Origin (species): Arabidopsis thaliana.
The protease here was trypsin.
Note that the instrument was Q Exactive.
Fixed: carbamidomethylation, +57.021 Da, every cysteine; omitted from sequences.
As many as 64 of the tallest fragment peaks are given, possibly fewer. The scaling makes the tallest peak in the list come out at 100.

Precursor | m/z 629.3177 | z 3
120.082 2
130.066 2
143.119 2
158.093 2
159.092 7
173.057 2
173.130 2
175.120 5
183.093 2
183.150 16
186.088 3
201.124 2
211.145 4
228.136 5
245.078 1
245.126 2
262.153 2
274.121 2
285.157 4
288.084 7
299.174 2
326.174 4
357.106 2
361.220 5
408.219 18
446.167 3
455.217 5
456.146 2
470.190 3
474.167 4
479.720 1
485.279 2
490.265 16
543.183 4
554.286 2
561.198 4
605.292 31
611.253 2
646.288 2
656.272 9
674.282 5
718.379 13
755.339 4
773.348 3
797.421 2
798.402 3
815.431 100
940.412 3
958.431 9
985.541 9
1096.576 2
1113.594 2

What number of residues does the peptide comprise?
A total of 17 residues.

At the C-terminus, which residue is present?
Arginine [R].

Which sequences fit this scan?
* N(deam)GDWSIVQGLPIDEVSR (prob. 99%)

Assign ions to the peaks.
{"815.43": "y7", "605.29": "y5", "408.22": "y7++", "183.15": "int LP-CO", "490.27": "y4", "718.38": "y6", "985.54": "y9", "958.43": "b9", "656.27": "b6-H2O", "288.08": "b3", "159.09": "W immonium", "674.28": "b6", "361.22": "y3", "455.22": "int PIDE", "175.12": "y1", "228.14": "int VQ", "561.20": "b5", "474.17": "b4", "211.15": "int LP", "326.17": "int PID", "543.18": "b5-H2O", "755.34": "b7-H2O", "285.16": "int VQG", "773.35": "b7", "798.40": "y7-NH3", "186.09": "int QG", "446.17": "a4", "646.29": "a6", "262.15": "y2", "797.42": "y7-H2O", "245.13": "y2-NH3", "299.17": "int QGL", "554.29": "int PIDEV", "158.09": "y1-NH3", "173.06": "b2", "201.12": "int SI", "274.12": "int WS", "1113.59": "y10", "173.13": "int SI-CO", "1096.58": "y10-NH3", "245.08": "int DE"}

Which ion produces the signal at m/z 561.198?
Assignment for m/z 561.198: b5, i.e. the first 5 residues (NGDWS), charge 1+.